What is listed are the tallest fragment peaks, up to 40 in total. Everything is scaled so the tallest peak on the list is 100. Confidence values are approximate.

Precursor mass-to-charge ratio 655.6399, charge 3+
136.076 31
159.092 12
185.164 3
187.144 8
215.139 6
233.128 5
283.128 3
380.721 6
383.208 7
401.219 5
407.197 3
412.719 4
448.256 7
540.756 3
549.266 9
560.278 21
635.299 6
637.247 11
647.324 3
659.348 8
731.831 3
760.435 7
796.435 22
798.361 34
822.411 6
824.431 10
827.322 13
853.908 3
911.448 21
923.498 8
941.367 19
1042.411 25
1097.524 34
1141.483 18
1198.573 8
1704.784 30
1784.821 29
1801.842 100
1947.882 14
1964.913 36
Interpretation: YPIEHGIITNW(kyn)DDMEK
Estimated probability: 0.90
Not ruled out: none
Modifications: oxidation to kynurenine on W11; Molecular formula: C87H129N21O29S; Calculated mass: 1963.8986 Da; Mass error: -0.4 ppm; Share of listed intensity explained: 56%; Bonds covered: 8 of 15; Measured neutral mass: 1963.898 Da; Residues whose order the peaks leave open: I3-E4, H5-I8, M14-K16
Peak assignments: y15 = 1801.842, precursor = 1964.913, immonium Y = 136.076, y14 = 1704.784, y15-NH3 = 1784.821, y8 = 1042.411, y7 = 941.367, y6 = 827.322, immonium W = 159.092, y5 = 637.247, b8 = 923.498, int IT-CO = 187.144, int IT = 215.139, a2 = 233.128, y3 = 407.197, y12²⁺ = 731.831

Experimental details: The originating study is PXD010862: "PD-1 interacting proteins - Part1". Species sampled: Mus musculus. Recorded for this sample: material: CD4+ effector T cells; extract: Strep-Tactin affinity purification of PD-1 complexes. Cleaved with trypsin. Measurements were performed with Orbitrap Fusion Lumos as the instrument. Charge deconvolution was applied to those fragments whose charge was readable.